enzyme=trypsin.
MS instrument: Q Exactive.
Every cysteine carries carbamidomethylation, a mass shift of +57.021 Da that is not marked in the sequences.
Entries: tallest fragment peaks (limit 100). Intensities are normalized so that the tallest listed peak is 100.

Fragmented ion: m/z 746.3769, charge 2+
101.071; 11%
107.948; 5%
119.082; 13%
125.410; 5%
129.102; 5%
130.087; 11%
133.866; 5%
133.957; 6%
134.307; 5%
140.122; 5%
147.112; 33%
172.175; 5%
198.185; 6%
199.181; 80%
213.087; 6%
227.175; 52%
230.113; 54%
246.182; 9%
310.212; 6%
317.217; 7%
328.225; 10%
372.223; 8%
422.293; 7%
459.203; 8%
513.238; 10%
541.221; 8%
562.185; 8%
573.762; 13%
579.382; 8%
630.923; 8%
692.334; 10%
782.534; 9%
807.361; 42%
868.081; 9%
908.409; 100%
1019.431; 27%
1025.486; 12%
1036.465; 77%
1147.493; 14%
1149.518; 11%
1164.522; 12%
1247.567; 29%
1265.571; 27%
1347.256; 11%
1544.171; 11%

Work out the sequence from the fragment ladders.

The precursor is at m/z 746.3769, its charge is 2+, and its neutral mass is 1490.739 Da.

y-ion ladder, read starting at the C-terminus, from H2O plus a proton (19.018):
y1 147.112: +128.094 = K
y2 246.182: +99.070 = V
y3 317.217: +71.035 = A
y? 692.334: +375.117 = an open gap
y? 807.361: +115.027 = D
y? 908.409: +101.048 = T
y? 1036.465: +128.056 = Q
y? 1164.522: +128.057 = Q
y? 1265.571: +101.049 = T
Last y ion to whole peptide (MH+): 226.18 = a gap consistent with L/I + L/I

b series | from N-terminus | start H+ (1.007):
b2 227.175: +226.168 = a gap consistent with L/I + L/I
b3 328.225: +101.050 = T

So far the sequence reads {226.168}TQQTD{375.117}AVK, with masses in place of the unread parts.

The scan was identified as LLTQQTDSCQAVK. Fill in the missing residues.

LL accounts for the 226.168 gap (calc. 226.168).
SC[Carbamidomethyl]Q accounts for the 375.117 gap (calc. 375.121).
Whole peptide: calculated 1490.740 Da, measured 1490.739.

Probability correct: 0.99
Peak annotations: 908.409: y8, 199.181: a2, 1036.465: y9, 230.113: TQ internal, 227.175: b2, 807.361: y7, 147.112: y1, 1247.567: y11-H2O, 1265.571: y11, 1019.431: y9-NH3, 1147.493: y10-NH3, 573.762: y10-H2O^2, 1164.522: y10, 130.087: y1-NH3, 101.071: imm Q, 328.225: b3, 692.334: y6, 246.182: y2, 459.203: CQAV internal, 317.217: y3, 310.212: b3-H2O, 129.102: y1-H2O